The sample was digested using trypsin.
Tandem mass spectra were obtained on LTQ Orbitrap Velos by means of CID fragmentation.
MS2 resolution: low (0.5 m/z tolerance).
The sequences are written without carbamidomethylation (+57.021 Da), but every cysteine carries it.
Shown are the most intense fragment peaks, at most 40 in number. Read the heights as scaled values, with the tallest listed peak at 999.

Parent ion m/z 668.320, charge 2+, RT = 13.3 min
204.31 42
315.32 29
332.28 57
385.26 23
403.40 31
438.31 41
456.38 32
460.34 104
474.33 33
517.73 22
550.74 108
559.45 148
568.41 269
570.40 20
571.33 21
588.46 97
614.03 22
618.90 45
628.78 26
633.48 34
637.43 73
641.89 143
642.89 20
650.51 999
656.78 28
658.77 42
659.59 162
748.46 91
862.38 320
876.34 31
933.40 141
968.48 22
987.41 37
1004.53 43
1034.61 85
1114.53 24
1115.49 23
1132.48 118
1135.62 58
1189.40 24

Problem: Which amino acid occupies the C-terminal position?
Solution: Lysine, K.

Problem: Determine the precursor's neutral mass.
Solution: It comes to 1334.625 Da, via (m/z − 1.00728) × 2.

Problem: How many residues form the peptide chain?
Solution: 13 residues long.

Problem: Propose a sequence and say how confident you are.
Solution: VTTTANCQGAQGK - almost certain

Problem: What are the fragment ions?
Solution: 204.31: y2, 315.32: y3-NH3, 332.28: y3, 456.38: b5-H2O, 460.34: y5, 474.33: b5, 517.73: y10 2+, 559.45: y11-H2O 2+, 568.41: y11 2+, 588.46: y6 or b6, 618.90: y12 2+, 659.59: precursor-H2O 2+, 748.46: y7 or b7, 862.38: y8, 876.34: b8, 933.40: b9 or y9, 987.41: b10-NH3, 1004.53: b10, 1034.61: y10, 1114.53: b11-H2O, 1132.48: b11, 1135.62: y11

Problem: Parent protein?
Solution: Pectate lyase (HYQ45_015753, A0A8I2Z7U4), residues 224 to 236 (not unique: other genes encoding it, 3).

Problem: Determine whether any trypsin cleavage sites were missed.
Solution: Zero missed sites.

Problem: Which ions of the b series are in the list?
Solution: b5, b8, b10 and b11.

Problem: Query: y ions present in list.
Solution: y2, y3, y5, y8, y10, y11 and y12.